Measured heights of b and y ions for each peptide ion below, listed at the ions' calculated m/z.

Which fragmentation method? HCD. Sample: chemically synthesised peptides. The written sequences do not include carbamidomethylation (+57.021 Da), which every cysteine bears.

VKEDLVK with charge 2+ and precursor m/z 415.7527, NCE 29
147.113 61 = y(1)
228.171 13 = b(2)
246.181 21 = y(2)
357.213 7 = b(3)
359.265 16 = y(3)
366.219 60 = y(6)²⁺
472.240 7 = b(4)
474.292 14 = y(4)
585.324 34 = b(5)
603.335 100 = y(5)
684.393 7 = b(6)
731.430 52 = y(6)

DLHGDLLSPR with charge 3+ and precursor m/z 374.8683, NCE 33
136.589 5 = y(2)²⁺
175.119 55 = y(1)
180.106 3 = y(3)²⁺
269.616 2 = b(5)²⁺
272.172 42 = y(2)
359.204 100 = y(3)
366.177 22 = b(3)
423.199 18 = b(4)
472.288 18 = y(4)
538.226 67 = b(5)
651.310 27 = b(6)
764.394 1 = b(7)

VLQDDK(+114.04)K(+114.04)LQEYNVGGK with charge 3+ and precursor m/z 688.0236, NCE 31
147.113 13 = y(1)
204.134 22 = y(2)
213.160 66 = b(2)
261.156 100 = y(3)
341.218 10 = b(3)
360.224 35 = y(4)
447.719 6 = y(8)²⁺
456.245 11 = b(4)
474.267 41 = y(5)
504.261 3 = y(9)²⁺
625.330 9 = y(10)²⁺
637.330 63 = y(6)
746.399 31 = y(11)²⁺
766.373 86 = y(7)
803.913 26 = y(12)²⁺
813.410 4 = b(6)
861.426 62 = y(13)²⁺
894.432 85 = y(8)
925.456 53 = y(14)²⁺
981.998 26 = y(15)²⁺
1007.516 58 = y(9)
1055.548 4 = b(7)
1249.654 16 = y(10)

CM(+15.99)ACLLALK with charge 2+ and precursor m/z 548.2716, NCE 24
147.113 34 = y(1)
260.197 28 = y(2)
308.073 38 = b(2)
331.234 34 = y(3)
379.110 12 = b(3)
444.318 16 = y(4)
557.402 14 = y(5)
652.225 11 = b(5)
717.433 28 = y(6)
765.309 12 = b(6)
788.470 100 = y(7)
836.346 20 = b(7)
935.505 6 = y(8)
949.430 5 = b(8)

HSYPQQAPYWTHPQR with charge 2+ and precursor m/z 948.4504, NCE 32
175.119 13 = y(1)
225.098 90 = b(2)
388.162 59 = b(3)
400.230 49 = y(3)
537.289 16 = y(4)
613.273 6 = b(5)
638.337 13 = y(5)
741.331 10 = b(6)
754.873 34 = y(12)²⁺
812.369 13 = b(7)
824.416 12 = y(6)
836.405 18 = y(13)²⁺
909.421 4 = b(8)
1084.532 81 = y(8)
1155.569 32 = y(9)
1283.628 18 = y(10)
1411.687 6 = y(11)
1496.671 4 = b(12)
1508.739 100 = y(12)
1671.803 16 = y(13)
1758.835 7 = y(14)

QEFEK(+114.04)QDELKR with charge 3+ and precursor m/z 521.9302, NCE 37
175.119 76 = y(1)
258.108 7 = b(2)
303.214 25 = y(2)
330.687 18 = y(5)²⁺
416.298 50 = y(3)
515.786 19 = y(7)²⁺
545.341 64 = y(4)
653.841 15 = y(9)²⁺
660.367 100 = y(5)
788.426 69 = y(6)
1030.564 14 = y(7)

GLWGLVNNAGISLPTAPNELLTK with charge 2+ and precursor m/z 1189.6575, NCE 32
147.113 3 = y(1)
171.113 2 = b(2)
248.160 9 = y(2)
357.192 12 = b(3)
361.245 8 = y(3)
414.214 21 = b(4)
474.329 8 = y(4)
527.298 20 = b(5)
603.371 4 = y(5)
626.366 13 = b(6)
717.414 2 = y(6)
740.409 4 = b(7)
814.467 67 = y(7)
854.452 3 = b(8)
885.504 15 = y(8)
925.489 6 = b(9)
926.512 4 = y(18)²⁺
982.510 2 = b(10)
986.552 4 = y(9)
1083.604 100 = y(10)
1095.595 3 = b(11)
1182.627 2 = b(12)
1196.688 15 = y(11)
1283.721 38 = y(12)
1295.711 2 = b(13)
1396.805 7 = y(13)
1453.826 21 = y(14)
1524.863 7 = y(15)
1638.906 5 = y(16)
1752.949 9 = y(17)
1852.017 3 = y(18)

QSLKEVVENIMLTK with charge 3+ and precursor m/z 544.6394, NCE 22
147.113 20 = y(1)
216.098 10 = b(2)
248.160 25 = y(2)
343.198 10 = b(6)²⁺
360.210 10 = y(6)²⁺
361.245 35 = y(3)
392.732 25 = b(7)²⁺
424.731 20 = y(7)²⁺
457.253 20 = b(8)²⁺
474.265 20 = y(8)²⁺
492.285 95 = y(4)
514.275 25 = b(9)²⁺
570.817 15 = b(10)²⁺
605.369 35 = y(5)
652.368 10 = y(11)²⁺
685.388 25 = b(6)
708.910 25 = y(12)²⁺
719.412 85 = y(6)
752.426 25 = y(13)²⁺
784.456 10 = b(7)
848.455 100 = y(7)
913.499 5 = b(8)
947.523 15 = y(8)

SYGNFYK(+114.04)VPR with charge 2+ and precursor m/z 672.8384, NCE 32
175.119 35 = y(1)
251.103 29 = b(2)
272.172 71 = y(2)
308.124 13 = b(3)
371.240 40 = y(3)
388.724 5 = y(5)²⁺
422.167 10 = b(4)
462.259 7 = y(6)²⁺
547.791 3 = y(8)²⁺
569.235 7 = b(5)
613.378 62 = y(4)
776.441 96 = y(5)
923.510 63 = y(6)
1037.553 26 = y(7)
1094.574 100 = y(8)

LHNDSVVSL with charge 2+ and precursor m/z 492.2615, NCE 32
110.071 19 = immonium H
132.102 63 = y(1)
219.134 100 = y(2)
251.150 29 = b(2)
365.193 7 = b(3)
480.220 12 = b(4)
567.252 32 = b(5)
666.321 64 = b(6)
765.389 24 = b(7)
852.421 10 = b(8)

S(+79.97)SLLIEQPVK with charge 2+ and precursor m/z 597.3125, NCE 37
147.113 25 = y(1)
246.181 7 = y(2)
255.038 7 = b(2)
343.234 100 = y(3)
357.213 1 = y(6)²⁺
368.122 47 = b(3)
471.293 13 = y(4)
481.206 2 = b(4)
600.335 36 = y(5)
713.419 63 = y(6)
826.503 74 = y(7)
939.587 3 = y(8)
1026.619 2 = y(9)

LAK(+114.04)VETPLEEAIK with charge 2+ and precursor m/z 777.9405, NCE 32
147.113 12 = y(1)
185.128 5 = b(2)
260.197 8 = y(2)
331.234 9 = y(3)
427.266 77 = b(3)
460.277 13 = y(4)
526.335 17 = b(4)
589.319 6 = y(5)
655.377 7 = b(5)
685.880 26 = y(11)²⁺
702.403 3 = y(6)
721.398 8 = y(12)²⁺
756.425 6 = b(6)
799.456 54 = y(7)
900.504 44 = y(8)
1029.546 100 = y(9)
1128.615 88 = y(10)
1295.684 5 = b(11)
1370.753 4 = y(11)

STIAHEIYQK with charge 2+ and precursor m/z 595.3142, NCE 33
147.113 100 = y(1)
189.087 42 = b(2)
275.171 11 = y(2)
302.171 16 = b(3)
409.214 56 = y(6)²⁺
438.235 33 = y(3)
444.732 41 = y(7)²⁺
501.274 26 = y(8)²⁺
510.267 22 = b(5)
551.319 33 = y(4)
639.310 79 = b(6)
680.361 58 = y(5)
752.394 59 = b(7)
817.420 65 = y(6)
888.457 89 = y(7)
915.457 42 = b(8)
1001.541 31 = y(8)
1043.516 19 = b(9)

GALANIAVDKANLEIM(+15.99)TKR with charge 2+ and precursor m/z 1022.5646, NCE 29
175.119 60 = y(1)
242.150 40 = b(3)
313.187 20 = b(4)
427.230 40 = b(5)
540.314 60 = b(6)
611.351 40 = b(7)
664.381 20 = y(5)
710.420 40 = b(8)
752.911 40 = y(13)²⁺
809.453 20 = y(14)²⁺
866.475 40 = y(15)²⁺
901.993 40 = y(16)²⁺
1020.551 40 = y(8)
1024.579 20 = b(11)
1091.588 80 = y(9)
1219.683 60 = y(10)
1334.710 80 = y(11)
1433.778 60 = y(12)
1504.815 100 = y(13)